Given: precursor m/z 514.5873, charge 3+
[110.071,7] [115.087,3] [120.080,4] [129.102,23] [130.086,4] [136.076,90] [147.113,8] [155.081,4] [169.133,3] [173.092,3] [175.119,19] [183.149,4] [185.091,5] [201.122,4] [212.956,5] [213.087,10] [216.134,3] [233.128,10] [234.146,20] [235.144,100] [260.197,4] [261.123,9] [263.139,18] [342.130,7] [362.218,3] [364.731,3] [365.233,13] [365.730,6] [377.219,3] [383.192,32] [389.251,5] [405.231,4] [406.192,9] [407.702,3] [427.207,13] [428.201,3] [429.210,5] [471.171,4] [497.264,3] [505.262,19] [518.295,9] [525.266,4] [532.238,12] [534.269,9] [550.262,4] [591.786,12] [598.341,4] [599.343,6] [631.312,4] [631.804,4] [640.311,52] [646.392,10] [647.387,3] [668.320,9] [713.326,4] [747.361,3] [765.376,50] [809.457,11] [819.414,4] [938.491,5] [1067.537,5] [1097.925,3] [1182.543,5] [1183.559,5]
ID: VYPDEEYKETLR [very high, 99%]
Modifications: none; Explained intensity: 58%; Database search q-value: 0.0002; Protein: Delta-1-pyrroline-5-carboxylate dehydrogenase, mitochondrial (ALDH4A1, A7YWE4); Location: 457-468; Taxon: Bos taurus; Specificity: one end was not made by the enzyme; Residues the ladder does not order: V1-Y2, T10-L11
Assignments:
[110.071,7](?) [115.087,3](?) [120.080,4](?) [129.102,23](?) [130.086,4](?) [136.076,90](imm Y) [147.113,8](?) [155.081,4](?) [169.133,3](?) [173.092,3](?) [175.119,19](y1) [183.149,4](?) [185.091,5](internal PD-CO) [201.122,4](?) [212.956,5](?) [213.087,10](internal PD) [216.134,3](?) [233.128,10](internal YP-CO) [234.146,20](?) [235.144,100](a2) [260.197,4](?) [261.123,9](internal YP) [263.139,18](b2) [342.130,7](internal PDE) [362.218,3](?) [364.731,3](?) [365.233,13](?) [365.730,6](?) [377.219,3](?) [383.192,32](?) [389.251,5](y3) [405.231,4](y6 2+) [406.192,9](?) [407.702,3](?) [427.207,13](y10 3+) [428.201,3](?) [429.210,5](?) [471.171,4](internal PDEE) [497.264,3](?) [505.262,19](?) [518.295,9](y4) [525.266,4](y8-H2O 2+) [532.238,12](?) [534.269,9](y8 2+) [550.262,4](?) [591.786,12](y9 2+) [598.341,4](?) [599.343,6](?) [631.312,4](y10-H2O 2+) [631.804,4](y10-NH3 2+) [640.311,52](y10 2+) [646.392,10](y5) [647.387,3](?) [668.320,9](?) [713.326,4](y11-NH3 2+) [747.361,3](?) [765.376,50](?) [809.457,11](y6) [819.414,4](?) [938.491,5](y7) [1067.537,5](y8) [1097.925,3](?) [1182.543,5](y9) [1183.559,5](?)

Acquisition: This sample is of Bos taurus origin. Recorded for this sample: strain: German Holstein; material: kidney cortex and medulla; medium: total mixed ration, 15% crude protein. Proteolytic enzyme: trypsin. For these measurements the instrument was Q Exactive HF.